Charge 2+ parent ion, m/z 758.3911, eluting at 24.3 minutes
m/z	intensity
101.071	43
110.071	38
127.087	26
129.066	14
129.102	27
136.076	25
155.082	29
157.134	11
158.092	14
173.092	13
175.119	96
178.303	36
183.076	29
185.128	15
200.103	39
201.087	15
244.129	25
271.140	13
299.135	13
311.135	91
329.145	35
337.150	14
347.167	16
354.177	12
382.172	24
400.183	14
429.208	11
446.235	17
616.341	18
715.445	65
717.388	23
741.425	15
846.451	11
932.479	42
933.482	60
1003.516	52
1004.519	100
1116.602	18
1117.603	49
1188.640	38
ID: EAQALASQTGIVGDR [99%]
Bond coverage: 10 of 14
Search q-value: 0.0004
Order not shown by the fragments: E1-A2, S7-Q8, G10-I11, G13-D14
Annotated peaks: 101.071 -> imm(Q), 157.134 -> internal-AL-CO, 158.092 -> y1-NH3, 173.092 -> a2, 175.119 -> y1, 183.076 -> b2-H2O, 185.128 -> internal-AL, 200.103 -> internal-AQ, 201.087 -> b2, 271.140 -> internal-AQA, 311.135 -> b3-H2O, 329.145 -> b3, 347.167 -> y3, 382.172 -> b4-H2O, 400.183 -> b4, 429.208 -> y4-NH3, 446.235 -> y4, 616.341 -> y6, 717.388 -> y7, 932.479 -> y9, 1003.516 -> y10, 1116.602 -> y11

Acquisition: Organism: Scylla paramamosain. Label-free proteomics of mud crab gills to study responses to low (5 ppt) and high (33 ppt) salinity compared with 25 ppt control, after 6 hours and 10 days of exposure. Three individuals per group were sampled. The protease used was trypsin. Acquisition details: instrument Orbitrap Fusion Lumos, fragmentation HCD.